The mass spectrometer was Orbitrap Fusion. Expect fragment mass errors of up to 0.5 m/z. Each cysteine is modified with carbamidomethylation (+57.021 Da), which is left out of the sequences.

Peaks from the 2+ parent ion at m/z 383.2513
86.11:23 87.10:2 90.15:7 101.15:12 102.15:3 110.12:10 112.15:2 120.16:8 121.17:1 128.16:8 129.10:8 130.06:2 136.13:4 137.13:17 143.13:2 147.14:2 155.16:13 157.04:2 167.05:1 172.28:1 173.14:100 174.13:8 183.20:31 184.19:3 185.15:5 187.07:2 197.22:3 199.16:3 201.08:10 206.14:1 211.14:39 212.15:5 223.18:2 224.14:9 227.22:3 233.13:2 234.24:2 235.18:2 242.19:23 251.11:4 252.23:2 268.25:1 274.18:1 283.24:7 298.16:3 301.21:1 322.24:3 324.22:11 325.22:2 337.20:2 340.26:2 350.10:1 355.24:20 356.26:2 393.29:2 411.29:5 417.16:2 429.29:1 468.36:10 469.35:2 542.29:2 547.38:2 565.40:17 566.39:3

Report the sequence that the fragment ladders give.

The precursor appears at m/z 383.2513 with charge 2+; its neutral mass is 764.488 Da.

Reading the y ions from the C-terminus, with water plus a proton (19.018) as the start:
y(n) 155.16: +136.14 = an unresolved gap
y(n) 242.19: +87.03 = S
y(n) 355.24: +113.05 = L/I
y(n) 468.36: +113.12 = L/I
y(n) 565.40: +97.04 = P
The gap from the last y ion to the whole peptide (MH+) is 200.10, which corresponds to a gap that may be A + E, or L/I + S, or T + V (this step gives no order)

The b ions, taken from the N-terminus, build up from a proton (1.007):
b2 201.08: +200.07 = a gap that may be A + E, or L/I + S, or T + V (this step gives no order)
b3 298.16: +97.08 = P
b4 411.29: +113.13 = L/I
Beyond the last b ion, up to the whole peptide (MH+, less water): 336.19 = an unresolved gap

Sequence with mass gaps: [200.07 Da]PLLS[136.14 Da]. Mass does not tell L from I, so L stands for either.

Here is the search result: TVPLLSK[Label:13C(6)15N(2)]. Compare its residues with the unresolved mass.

200.07: TV, 200.116 by calculation
136.14: K[Label:13C(6)15N(2)], 136.109 by calculation
Total: 764.489 Da calculated, 764.488 Da from the precursor.

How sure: 0.99
Fragment assignments:
* 155.16 = y1
* 242.19 = y2
* 355.24 = y3
* 468.36 = y4
* 565.40 = y5
* 283.24 = y5^2
* 201.08 = b2
* 298.16 = b3
* 411.29 = b4
* 137.13 = y1-H2O
* 224.14 = y2-H2O
* 337.20 = y3-H2O
* 183.20 = b2-H2O
* 393.29 = b4-H2O
* 173.14 = a2
* 86.11 = immonium L/I
* 356.26 = y3 iso1
* 469.35 = y4 iso1
* 566.39 = y5 iso1